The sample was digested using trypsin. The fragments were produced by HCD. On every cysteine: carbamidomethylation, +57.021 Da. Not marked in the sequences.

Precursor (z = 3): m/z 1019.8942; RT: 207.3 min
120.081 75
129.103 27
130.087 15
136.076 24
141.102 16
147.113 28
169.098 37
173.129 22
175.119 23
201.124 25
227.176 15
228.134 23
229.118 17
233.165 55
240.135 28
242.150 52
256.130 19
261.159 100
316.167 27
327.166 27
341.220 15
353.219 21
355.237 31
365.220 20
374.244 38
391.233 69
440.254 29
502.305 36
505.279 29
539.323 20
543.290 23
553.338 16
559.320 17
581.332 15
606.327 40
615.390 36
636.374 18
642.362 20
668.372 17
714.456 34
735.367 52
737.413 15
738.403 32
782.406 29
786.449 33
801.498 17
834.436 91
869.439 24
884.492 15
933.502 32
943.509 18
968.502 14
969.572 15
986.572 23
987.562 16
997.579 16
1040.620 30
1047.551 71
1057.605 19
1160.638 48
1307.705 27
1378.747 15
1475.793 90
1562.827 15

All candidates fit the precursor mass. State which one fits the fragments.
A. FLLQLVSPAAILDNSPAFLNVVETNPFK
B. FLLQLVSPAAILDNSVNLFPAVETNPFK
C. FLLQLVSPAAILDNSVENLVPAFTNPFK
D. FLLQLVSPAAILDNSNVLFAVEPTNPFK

The peptide is FLLQLVSPAAILDNSPAFLNVVETNPFK (A). How many b and y ions match? 22 for A, 17 for B, 15 for C and 15 for D.

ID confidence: 99%
Peaks accounted for:
- y1, 147.113
- y3, 391.233
- y4, 505.279
- y5, 606.327
- y6, 735.367
- y7, 834.436
- y8, 933.502
- y9, 1047.551
- y10, 1160.638
- y11, 1307.705
- y12, 1378.747
- y13, 1475.793
- y13^2, 738.403
- y14, 1562.827
- b2, 261.159
- b3, 374.244
- b4, 502.305
- b5, 615.390
- b6, 714.456
- b7, 801.498
- b9, 969.572
- b10, 1040.620
- y1-18, 129.103
- y1-17, 130.087
- a2, 233.165
- PA-28 internal, 141.102
- PA internal, 169.098
- LD-28 internal, 201.124
- LL internal, 227.176
- LN internal, 228.134
- LD internal, 229.118
- PAA internal, 240.135
- LQ internal, 242.150
- SPA internal, 256.130
- PAF internal, 316.167
- SPAA internal, 327.166
- QLV internal, 341.220
- PAAI internal, 353.219
- LLQ internal, 355.237
- PAFLN internal, 543.290
- PAAILD internal, 581.332
- PAFLNV internal, 642.362
- immonium F, 120.081